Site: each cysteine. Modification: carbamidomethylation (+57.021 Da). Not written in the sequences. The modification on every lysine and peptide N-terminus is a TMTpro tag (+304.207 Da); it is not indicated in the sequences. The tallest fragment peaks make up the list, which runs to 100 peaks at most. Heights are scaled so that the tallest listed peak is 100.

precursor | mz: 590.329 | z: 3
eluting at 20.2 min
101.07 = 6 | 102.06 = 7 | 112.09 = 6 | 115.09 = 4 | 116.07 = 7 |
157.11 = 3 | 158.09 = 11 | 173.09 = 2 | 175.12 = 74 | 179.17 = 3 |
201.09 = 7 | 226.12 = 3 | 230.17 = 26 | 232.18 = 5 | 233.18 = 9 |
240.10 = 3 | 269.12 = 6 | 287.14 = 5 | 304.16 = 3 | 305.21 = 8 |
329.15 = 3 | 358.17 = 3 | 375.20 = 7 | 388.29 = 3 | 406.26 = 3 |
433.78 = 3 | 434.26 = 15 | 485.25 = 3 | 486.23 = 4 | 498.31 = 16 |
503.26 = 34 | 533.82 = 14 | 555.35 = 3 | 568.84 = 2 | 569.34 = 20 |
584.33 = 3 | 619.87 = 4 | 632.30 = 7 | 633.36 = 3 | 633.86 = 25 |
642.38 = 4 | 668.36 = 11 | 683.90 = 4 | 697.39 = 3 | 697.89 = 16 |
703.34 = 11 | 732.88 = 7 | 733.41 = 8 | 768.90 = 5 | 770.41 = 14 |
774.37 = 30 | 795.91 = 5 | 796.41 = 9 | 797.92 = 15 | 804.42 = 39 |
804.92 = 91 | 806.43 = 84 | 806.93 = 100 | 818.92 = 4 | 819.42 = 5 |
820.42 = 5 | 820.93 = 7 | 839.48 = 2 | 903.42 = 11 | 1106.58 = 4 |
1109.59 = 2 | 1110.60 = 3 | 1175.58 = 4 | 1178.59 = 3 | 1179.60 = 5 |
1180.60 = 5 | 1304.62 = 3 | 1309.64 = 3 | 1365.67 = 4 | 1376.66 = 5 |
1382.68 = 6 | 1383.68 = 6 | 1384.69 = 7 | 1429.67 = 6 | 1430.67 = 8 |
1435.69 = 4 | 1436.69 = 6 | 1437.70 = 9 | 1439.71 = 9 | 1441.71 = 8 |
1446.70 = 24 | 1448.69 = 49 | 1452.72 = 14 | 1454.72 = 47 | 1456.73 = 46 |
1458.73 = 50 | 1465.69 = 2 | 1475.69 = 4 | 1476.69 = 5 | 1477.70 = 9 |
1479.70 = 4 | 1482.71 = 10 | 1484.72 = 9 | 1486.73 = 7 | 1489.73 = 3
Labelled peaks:
* 175.12 = y1+
* 304.16 = y2+
* 375.20 = y3+
* 503.26 = y4+
* 632.30 = y5+
* 703.34 = y6+
* 774.37 = y7+
* 903.42 = y8+
* 668.36 = y9++
* 434.26 = b1+
* 433.78 = b2++
* 498.31 = b3++
* 533.82 = b4++
* 569.34 = b5++
* 633.86 = b6++
* 697.89 = b7++
* 733.41 = b8++
* 157.11 = y1-H2O+
* 158.09 = y1-NH3+
* 287.14 = y2-NH3+
* 358.17 = y3-NH3+
* 485.25 = y4-H2O+
* 486.23 = y4-NH3+
* 406.26 = a1+
* 584.33 = precursor-H2O+++
* 329.15 = internal AEQ
* 101.07 = imm. Q
* 102.06 = imm. E
* 112.09 = imm. R-NH3
* 305.21 = whole tag
Likeliest peptide: EKEAAEQAER [99%]
Elemental formula: C62[13C]14H127N17[15N]4O26
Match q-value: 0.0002
Source protein: SWI/SNF-related matrix-associated actin-dependent regulator of chromatin subfamily E member 1 (SMARCE1, Q969G3)
Protein positions: 304-313
Protein's organism: Homo sapiens
Observed mass: 1767.965 Da
Stretches of unproven order: none

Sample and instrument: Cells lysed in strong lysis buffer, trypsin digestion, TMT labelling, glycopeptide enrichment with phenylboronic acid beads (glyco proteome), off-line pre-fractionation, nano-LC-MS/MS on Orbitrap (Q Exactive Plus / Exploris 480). Sample details: organism: Homo sapiens; influenza A virus; strain: A549; material: cells; fraction: F13. Enzymatic digestion was performed using trypsin. MS/MS fragmentation: HCD.